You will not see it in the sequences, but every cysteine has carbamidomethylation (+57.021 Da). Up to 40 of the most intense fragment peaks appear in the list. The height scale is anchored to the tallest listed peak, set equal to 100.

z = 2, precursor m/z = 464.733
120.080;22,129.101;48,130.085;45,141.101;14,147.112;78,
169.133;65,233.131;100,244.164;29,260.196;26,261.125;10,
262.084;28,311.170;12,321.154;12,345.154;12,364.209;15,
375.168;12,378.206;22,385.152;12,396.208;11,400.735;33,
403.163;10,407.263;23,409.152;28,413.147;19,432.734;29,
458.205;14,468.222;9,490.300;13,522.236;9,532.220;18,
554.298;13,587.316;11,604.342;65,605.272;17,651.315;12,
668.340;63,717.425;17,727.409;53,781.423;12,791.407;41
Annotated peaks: {"120.08": "immonium F", "129.10": "y(1)-H2O", "130.09": "y(1)-NH3", "147.11": "y(1)", "233.13": "a(2)", "260.20": "y(2)", "261.13": "b(2)", "311.17": "b(3)-CH4SO", "375.17": "b(3)", "407.26": "y(3)", "409.15": "internal NM[Oxidation]F", "432.73": "p-CH4SO++", "458.21": "b(4)-CH4SO", "490.30": "y(4)-CH4SO", "522.24": "internal INM[Oxidation]F", "554.30": "y(4)", "604.34": "y(5)-CH4SO", "605.27": "b(5)-CH4SO", "651.32": "y(5)-NH3", "668.34": "y(5)", "717.43": "y(6)-CH4SO", "781.42": "y(6)"}
What it could be:
  M[Oxidation]INM[Oxidation]FIK: almost certain, 99%
Modifications: oxidation on M1 and oxidation on M4
Monoisotopic mass: 927.4558 Da
From protein: Cell shape-determining protein MreB (mreB, A5FJX8)
Protein positions: 77-83
Protein's organism: Flavobacterium johnsoniae
Precursor neutral mass: 927.451 Da
Residues whose order the peaks leave open: none

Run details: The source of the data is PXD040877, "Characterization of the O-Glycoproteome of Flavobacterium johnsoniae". Material from Flavobacterium johnsoniae UW101 was analysed. The peptides come from proteins digested with trypsin. Tandem mass spectra were obtained on Orbitrap Fusion Lumos.